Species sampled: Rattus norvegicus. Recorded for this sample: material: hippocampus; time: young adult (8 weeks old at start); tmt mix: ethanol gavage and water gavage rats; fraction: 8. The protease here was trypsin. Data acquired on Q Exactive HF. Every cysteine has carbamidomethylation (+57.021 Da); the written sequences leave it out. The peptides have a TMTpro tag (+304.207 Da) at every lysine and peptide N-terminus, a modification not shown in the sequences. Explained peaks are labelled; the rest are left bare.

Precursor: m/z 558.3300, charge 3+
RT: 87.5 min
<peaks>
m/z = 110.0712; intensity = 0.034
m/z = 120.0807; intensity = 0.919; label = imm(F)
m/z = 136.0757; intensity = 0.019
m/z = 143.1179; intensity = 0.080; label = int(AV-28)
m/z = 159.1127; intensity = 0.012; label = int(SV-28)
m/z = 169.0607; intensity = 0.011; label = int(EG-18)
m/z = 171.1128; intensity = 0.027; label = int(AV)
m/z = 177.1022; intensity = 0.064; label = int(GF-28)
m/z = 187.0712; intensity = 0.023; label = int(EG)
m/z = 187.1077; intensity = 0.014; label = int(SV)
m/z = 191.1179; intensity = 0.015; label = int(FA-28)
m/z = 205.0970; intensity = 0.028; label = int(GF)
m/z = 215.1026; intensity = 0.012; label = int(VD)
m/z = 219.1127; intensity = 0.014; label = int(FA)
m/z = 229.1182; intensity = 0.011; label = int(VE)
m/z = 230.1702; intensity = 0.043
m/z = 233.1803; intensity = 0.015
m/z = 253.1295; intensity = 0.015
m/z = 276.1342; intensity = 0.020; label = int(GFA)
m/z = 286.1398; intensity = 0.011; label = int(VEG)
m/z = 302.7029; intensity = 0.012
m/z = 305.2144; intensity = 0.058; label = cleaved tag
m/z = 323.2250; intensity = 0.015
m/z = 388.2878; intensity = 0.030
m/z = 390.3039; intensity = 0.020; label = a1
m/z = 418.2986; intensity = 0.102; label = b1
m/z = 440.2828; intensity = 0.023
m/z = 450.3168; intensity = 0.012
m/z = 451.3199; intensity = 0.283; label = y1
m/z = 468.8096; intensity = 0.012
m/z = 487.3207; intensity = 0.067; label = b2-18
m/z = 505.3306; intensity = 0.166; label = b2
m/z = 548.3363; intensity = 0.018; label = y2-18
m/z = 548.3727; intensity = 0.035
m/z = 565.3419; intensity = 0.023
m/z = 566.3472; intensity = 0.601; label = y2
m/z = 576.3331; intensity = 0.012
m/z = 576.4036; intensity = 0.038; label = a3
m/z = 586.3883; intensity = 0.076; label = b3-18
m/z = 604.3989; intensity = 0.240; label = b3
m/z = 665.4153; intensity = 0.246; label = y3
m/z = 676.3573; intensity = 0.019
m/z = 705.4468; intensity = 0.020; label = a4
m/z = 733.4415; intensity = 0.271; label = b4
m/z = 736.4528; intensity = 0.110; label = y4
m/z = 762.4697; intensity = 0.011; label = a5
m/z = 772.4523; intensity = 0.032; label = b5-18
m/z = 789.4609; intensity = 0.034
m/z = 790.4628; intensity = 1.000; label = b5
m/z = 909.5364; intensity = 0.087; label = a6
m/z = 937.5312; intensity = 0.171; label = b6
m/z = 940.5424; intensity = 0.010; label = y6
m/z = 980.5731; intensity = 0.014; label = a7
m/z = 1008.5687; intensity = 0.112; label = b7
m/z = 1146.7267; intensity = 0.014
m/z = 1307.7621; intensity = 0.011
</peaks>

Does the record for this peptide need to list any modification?
None.

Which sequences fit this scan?
LSVEGFAVDK, 99%

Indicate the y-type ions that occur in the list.
y1, y2, y3, y4 and y6.

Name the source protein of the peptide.
Aminopeptidase (Npepps, F1M9V7), residues 855 to 864.

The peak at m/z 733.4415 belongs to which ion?
The ion observed at m/z 733.4415 is b4. It represents the first 4 residues (LSVE), charge 1+.

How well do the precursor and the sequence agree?
theoretical_mz=558.3304; error=-0.7 ppm.